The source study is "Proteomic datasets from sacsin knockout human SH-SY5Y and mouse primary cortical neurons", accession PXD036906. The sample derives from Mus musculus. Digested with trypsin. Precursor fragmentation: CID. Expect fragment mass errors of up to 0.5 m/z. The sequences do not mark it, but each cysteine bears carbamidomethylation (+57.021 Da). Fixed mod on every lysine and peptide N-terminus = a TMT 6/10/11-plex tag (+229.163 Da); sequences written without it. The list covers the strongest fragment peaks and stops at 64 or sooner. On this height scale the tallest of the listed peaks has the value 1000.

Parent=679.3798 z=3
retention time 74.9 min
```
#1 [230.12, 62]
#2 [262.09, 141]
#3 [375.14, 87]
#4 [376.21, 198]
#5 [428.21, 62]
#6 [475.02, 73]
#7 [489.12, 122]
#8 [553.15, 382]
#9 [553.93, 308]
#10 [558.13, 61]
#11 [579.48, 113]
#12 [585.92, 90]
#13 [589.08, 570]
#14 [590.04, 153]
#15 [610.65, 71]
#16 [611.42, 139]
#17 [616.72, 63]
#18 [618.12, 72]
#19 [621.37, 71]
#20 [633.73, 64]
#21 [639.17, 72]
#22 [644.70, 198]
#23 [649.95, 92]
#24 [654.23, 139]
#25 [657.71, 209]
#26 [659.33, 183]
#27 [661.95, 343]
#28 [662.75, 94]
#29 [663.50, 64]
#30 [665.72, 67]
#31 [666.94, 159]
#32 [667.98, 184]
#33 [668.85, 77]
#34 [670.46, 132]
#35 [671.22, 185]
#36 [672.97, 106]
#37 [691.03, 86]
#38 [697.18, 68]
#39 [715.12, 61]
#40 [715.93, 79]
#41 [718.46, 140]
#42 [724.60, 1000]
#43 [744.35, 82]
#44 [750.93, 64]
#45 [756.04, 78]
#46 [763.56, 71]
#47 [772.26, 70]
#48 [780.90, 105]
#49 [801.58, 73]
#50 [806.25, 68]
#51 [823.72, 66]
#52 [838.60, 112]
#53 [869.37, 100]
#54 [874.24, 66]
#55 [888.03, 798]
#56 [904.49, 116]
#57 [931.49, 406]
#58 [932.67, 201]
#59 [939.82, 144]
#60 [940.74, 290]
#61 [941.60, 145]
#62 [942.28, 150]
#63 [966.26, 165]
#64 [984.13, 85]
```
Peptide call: MLDIGGDKFPLESR (0.99)
Elemental formula: C85[13C]8H152N20[15N]2O26S; Theoretical neutral mass: 2035.1178 Da; Precursor error: -0.1 ppm; Share of listed intensity explained: 41%; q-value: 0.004; Protein match: Electroneutral sodium bicarbonate exchanger 1 (Slc4a8, Q8JZR6); Organism: Mus musculus; Precursor neutral mass: 2035.118 Da; Order taken from the database: L2-D3, G5-D7, P10-L11, S13-R14
Assigned peaks: 262.09 (y2), 553.15 (y7(2+)), 667.98 (y10(2+)), 724.60 (y11(2+)), 838.60 (y13(2+)), 589.08 (b3), 644.70 (b8(2+)), 718.46 (b9(2+)), 823.72 (b11(2+)), 888.03 (b12(2+)), 931.49 (b7 or b13(2+)), 590.04 (b3 13C)